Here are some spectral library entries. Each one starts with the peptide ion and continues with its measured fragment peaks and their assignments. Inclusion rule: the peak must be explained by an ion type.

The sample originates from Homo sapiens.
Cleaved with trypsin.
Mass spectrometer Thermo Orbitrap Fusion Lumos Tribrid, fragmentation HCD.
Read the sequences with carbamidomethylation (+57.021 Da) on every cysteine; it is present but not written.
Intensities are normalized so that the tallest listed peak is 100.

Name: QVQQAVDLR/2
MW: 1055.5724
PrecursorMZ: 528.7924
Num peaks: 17
84.044 32 Imm-Q-NH3
86.096 85 Imm-L/I
88.039 28 Imm-D
101.071 24 a1
175.118 30 y1
200.138 30 a2
210.124 13 b2-H2O
228.134 13 b2
288.202 100 y2
338.181 9 b3-H2O
339.167 14 b3-NH3
403.229 19 y3
519.790 9 p-H2O++
573.335 20 y5
701.391 14 y6
812.428 9 y7-NH3
829.448 15 y7
Probability correct: 0.99